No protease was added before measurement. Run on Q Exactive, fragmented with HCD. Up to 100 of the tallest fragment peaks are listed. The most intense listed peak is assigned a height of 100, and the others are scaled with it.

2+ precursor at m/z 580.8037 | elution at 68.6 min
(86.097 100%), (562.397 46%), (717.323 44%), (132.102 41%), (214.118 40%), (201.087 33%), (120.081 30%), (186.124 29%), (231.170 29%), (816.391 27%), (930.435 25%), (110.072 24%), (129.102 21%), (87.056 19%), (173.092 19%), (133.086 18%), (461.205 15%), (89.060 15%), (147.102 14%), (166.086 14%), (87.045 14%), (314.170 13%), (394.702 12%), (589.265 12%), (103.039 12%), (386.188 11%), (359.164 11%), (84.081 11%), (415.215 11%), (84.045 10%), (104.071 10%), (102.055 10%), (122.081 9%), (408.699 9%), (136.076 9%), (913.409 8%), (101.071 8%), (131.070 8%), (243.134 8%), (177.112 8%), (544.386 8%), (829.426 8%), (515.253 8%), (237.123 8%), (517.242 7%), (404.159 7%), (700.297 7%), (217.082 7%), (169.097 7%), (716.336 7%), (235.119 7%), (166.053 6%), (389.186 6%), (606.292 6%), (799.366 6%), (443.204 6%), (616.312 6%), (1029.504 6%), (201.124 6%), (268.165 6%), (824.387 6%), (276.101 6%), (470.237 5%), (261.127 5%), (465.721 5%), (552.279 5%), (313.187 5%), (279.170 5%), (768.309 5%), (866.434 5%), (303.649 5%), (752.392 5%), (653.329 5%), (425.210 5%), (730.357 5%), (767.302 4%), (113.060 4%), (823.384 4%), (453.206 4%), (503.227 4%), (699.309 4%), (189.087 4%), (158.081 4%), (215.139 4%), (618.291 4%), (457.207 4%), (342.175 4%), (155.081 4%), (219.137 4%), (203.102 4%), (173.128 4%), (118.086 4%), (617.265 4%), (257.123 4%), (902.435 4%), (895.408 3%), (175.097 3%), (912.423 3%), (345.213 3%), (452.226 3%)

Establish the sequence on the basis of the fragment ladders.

For the precursor at m/z 580.8037 in charge state 2+, the neutral mass is 1159.593 Da.

y series, read from the C-terminus, starting from water plus a proton (19.018):
y1 132.102: +113.084 = L/I
y2 231.170: +99.068 = V
y3 345.213: +114.043 = N
Step from the final y ion to the whole peptide (MH+): 815.39 = a gap of unknown composition

b fragments, read from the N-terminus, starting with one proton (1.007):
b2 201.087: +200.080 = possibly A + E, or C + P (order not shown)
b3 314.170: +113.083 = L/I
b4 461.205: +147.035 = M(+15.99)
b5 589.265: +128.060 = Q
b6 717.323: +128.058 = Q
b7 816.391: +99.068 = V
b8 930.435: +114.044 = N
b9 1029.504: +99.069 = V
What is left from the last b ion to MH+ less water: 113.09 = L/I

Sequence with mass gaps: [200.080]LM(+15.99)QQVNVL. Read L as L or I.

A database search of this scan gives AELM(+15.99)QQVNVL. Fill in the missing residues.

200.080 Da is AE, whose residues add up to 200.080.
The peptide's calculated mass is 1159.591 Da.

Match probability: 0.99
Interpreted peaks:
immonium E-H2O 84.045
immonium L/I 86.097
immonium N 87.056
immonium Q 101.071
immonium E 102.055
y1 132.102
a2 173.092
b2 201.087
y2 231.170
internal-VNV 313.187
b3 314.170
internal-QVN 342.175
y3 345.213
internal-LM(+15.99)Q 389.186
internal-M(+15.99)QQ 404.159
b4 461.205
internal-QQVN 470.237
internal-M(+15.99)QQV 503.227
internal-LM(+15.99)QQ 517.242
b5 589.265
b6-CH4SO 653.329
b6-H2O 699.309
b6-NH3 700.297
b6 717.323
b7-CH4SO 752.392
b7-NH3 799.366
b7 816.391
b8-CH4SO 866.434
a8 902.435
b8-H2O 912.423
b8-NH3 913.409
b8 930.435
b9 1029.504